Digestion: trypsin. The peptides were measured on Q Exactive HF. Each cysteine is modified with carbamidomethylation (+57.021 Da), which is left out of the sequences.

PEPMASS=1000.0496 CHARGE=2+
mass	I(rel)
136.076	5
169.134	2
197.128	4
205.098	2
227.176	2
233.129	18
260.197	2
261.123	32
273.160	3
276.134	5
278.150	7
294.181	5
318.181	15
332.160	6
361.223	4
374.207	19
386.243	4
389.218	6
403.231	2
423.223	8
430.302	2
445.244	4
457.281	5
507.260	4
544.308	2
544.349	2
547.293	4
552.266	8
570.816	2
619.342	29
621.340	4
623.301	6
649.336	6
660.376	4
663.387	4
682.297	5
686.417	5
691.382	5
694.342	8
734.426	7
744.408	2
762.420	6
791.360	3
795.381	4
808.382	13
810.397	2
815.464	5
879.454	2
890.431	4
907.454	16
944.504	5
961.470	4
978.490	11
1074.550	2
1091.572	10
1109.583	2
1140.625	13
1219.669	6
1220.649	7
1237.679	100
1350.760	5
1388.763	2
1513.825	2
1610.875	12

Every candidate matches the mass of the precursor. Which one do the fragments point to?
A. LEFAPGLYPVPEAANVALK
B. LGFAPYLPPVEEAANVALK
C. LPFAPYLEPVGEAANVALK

B = LGFAPYLPPVEEAANVALK.

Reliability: secure, 99%
Annotated peaks: 260.197: y2 | 430.302: y4 | 544.349: y5 | 686.417: y7 | 815.464: y8 | 944.504: y9 | 1140.625: y11 | 570.816: y11^2 | 1237.679: y12 | 619.342: y12^2 | 1350.760: y13 | 1513.825: y14 | 1610.875: y15 | 318.181: b3 | 389.218: b4 | 649.336: b6 | 762.420: b7 | 1219.669: y12-H2O | 1220.649: y12-NH3 | 744.408: b7-H2O | 361.223: a4 | 621.340: a6 | 734.426: a7 | 169.134: internal PV-CO | 197.128: internal PV | 205.098: internal GF | 233.129: internal PY-CO | 261.123: internal PY | 276.134: internal GFA | 294.181: internal PPV | 332.160: internal APY | 374.207: internal PYL | 423.223: internal PPVE | 445.244: internal APYL | 552.266: internal PPVEE | 623.301: internal PPVEEA | 136.076: imm(Y)